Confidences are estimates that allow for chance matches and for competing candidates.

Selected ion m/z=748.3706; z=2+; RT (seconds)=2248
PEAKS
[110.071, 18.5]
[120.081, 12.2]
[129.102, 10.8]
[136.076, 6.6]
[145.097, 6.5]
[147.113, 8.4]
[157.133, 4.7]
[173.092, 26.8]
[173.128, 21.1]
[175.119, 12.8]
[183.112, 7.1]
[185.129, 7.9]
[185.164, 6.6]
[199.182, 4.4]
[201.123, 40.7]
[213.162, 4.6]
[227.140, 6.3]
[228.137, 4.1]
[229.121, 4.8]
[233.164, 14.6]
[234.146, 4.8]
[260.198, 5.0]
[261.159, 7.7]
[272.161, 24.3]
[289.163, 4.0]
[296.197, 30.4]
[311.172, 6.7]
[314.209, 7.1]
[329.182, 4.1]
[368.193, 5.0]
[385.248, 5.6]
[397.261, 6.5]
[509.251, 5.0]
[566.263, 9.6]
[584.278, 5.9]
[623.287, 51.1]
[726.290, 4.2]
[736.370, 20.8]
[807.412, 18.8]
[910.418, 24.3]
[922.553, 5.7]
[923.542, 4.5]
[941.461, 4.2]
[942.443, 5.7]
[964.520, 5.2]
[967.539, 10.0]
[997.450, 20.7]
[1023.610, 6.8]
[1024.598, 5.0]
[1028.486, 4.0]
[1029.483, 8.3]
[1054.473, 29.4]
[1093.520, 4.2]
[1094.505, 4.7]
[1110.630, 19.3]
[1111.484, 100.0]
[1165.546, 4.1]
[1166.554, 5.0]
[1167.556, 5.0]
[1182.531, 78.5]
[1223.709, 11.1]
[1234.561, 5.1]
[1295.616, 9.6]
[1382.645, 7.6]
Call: ISIAGGSCAIGGGYGGR
Est. probability: 99%
Mods: none
Elemental formula: C62H102N20O21S
Calculated monoisotopic mass: 1494.7249 Da
Intensity explained: 65%
Cleavages seen: 14 of 16
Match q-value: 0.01
Precursor neutral mass: 1494.727 Da
Order not fixed by the main ion series: G13-Y14
Fragment ions: 136.08 Y immonium | 157.13 int IA-CO | 173.13 a2 | 175.12 y1 | 183.11 b2-H2O | 185.13 int IA | 201.12 b2 | 272.16 int SIA | 289.16 y3 | 296.20 b3-H2O | 314.21 b3 | 329.18 int SIAG | 385.25 b4 | 509.25 y5 | 566.26 y6 | 623.29 y7 | 736.37 y8 | 807.41 y9 | 910.42 y10 | 997.45 y11 | 1054.47 y12 | 1111.48 y13 | 1182.53 y14 | 1295.62 y15 | 1382.65 y16

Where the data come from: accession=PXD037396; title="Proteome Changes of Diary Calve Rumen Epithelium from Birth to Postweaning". The biological source of the sample is Bos taurus. Sample conditions: strain: Holstein; material: rumen epithelium. The proteins had been digested by trypsin. Spectra were recorded on Q Exactive HF using HCD fragmentation.